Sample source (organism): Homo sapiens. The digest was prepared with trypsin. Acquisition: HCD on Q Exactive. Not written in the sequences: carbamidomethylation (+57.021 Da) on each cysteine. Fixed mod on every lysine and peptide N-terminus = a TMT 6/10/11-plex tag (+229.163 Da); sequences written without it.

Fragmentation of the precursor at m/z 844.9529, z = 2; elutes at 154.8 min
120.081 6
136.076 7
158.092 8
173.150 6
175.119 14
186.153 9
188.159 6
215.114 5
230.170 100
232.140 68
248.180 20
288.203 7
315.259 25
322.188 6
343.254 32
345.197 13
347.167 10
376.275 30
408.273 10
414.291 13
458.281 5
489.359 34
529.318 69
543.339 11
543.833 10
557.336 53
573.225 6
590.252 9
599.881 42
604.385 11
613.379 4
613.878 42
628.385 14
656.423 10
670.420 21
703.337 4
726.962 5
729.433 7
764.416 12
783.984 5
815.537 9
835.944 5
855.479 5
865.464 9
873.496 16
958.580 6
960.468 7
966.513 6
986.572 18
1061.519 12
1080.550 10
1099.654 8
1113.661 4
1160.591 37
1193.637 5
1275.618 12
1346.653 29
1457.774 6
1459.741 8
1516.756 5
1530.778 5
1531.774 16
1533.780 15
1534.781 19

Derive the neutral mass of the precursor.
1687.891 Da, from (m/z − 1.00728) × 2.

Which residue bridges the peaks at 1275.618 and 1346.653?
A residue mass of 71.037, that of alanine (A), matches the observed gap of 71.035.

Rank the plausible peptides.
IADVTSGLIGGEDGR, confident

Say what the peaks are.
158.092: y1-NH3 | 175.119: y1 | 215.114: y2-NH3 | 230.170: whole tag | 232.140: y2 | 315.259: a1 | 343.254: b1 | 347.167: y3 | 414.291: b2 | 529.318: b3 | 573.225: y6-NH3 | 590.252: y6 | 628.385: b4 | 703.337: y7 | 729.433: b5 | 835.944: parent-H2O++ | 855.479: b7-H2O | 958.580: a8 | 960.468: y10 | 986.572: b8 | 1061.519: y11 | 1099.654: b9 | 1160.591: y12 | 1275.618: y13 | 1346.653: y14 | 1457.774: b13

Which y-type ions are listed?
y1, y2, y3, y6, y7, y10, y11, y12, y13 and y14.

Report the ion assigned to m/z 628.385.
The peak at m/z 628.385 is the ion b4, which here means the first 4 residues (IADV), charge 1+.

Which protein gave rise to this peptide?
Phosphatidylinositol-glycan-specific phospholipase D (GPLD1, P80108), residues 743 to 757.